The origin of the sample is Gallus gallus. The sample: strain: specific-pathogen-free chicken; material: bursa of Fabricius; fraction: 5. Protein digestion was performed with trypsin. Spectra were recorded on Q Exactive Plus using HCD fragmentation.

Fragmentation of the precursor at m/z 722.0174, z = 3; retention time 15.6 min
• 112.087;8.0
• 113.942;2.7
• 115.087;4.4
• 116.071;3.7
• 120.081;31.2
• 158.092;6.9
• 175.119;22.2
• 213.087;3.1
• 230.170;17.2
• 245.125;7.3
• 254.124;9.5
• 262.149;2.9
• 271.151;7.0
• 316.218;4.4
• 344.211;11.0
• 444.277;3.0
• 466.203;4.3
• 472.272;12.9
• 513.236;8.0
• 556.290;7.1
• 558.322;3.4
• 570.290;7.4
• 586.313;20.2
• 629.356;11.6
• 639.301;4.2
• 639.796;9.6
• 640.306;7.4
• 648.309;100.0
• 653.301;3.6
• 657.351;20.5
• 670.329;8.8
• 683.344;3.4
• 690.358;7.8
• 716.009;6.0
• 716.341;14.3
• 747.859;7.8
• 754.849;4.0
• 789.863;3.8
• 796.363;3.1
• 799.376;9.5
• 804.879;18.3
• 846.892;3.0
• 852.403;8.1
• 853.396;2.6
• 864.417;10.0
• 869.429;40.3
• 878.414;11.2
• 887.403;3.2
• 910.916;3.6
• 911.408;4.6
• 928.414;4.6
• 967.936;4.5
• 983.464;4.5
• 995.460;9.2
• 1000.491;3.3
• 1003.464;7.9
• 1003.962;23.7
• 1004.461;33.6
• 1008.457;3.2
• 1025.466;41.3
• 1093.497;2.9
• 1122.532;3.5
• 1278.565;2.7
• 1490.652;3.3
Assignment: (+229.16)-NQNAPDNRPEENFFSR
ID confidence: very strong, 99%
Next best: none close
Molecular formula: C89[13C]4H139N28[15N]O31
Mass error: +0.3 ppm
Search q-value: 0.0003
Protein match: Regulator of nonsense transcripts 2 (UPF2, A0A8V0XJ43)
Residues: 171-186
Species: Gallus gallus
Neutral mass: 2163.030 Da
Stretches of unproven order: P5-D6
Peak annotations:
y10++	648.31
y8	1025.47
b6	869.43
Imm-F	120.08
y1	175.12
b4	657.35
b3	586.31
b12++	804.88
tag ion	230.17
precursor-NH3+++	716.34
b2	472.27
a4	629.36
b13++	878.41
b1	344.21
y10-NH3++	639.80
y6	799.38
b15++	995.46
y5	670.33
b6-NH3	852.40
y8++	513.24
Imm-R-NH3	112.09
b11++	747.86
b8++	570.29
y2-NH3	245.13
y4	556.29
internal NR	271.15
y1-NH3	158.09
precursor-H2O+++	716.01
y7	928.41
b7	983.46
a1	316.22
y10-H2O++	639.30
y13++	789.86
y5-NH3	653.30
y15++	910.92
b10++	683.34
a3	558.32
y12-NH3	1490.65
b12-NH3++	796.36
internal PD	213.09
y14++	846.89
a2	444.28
y2	262.15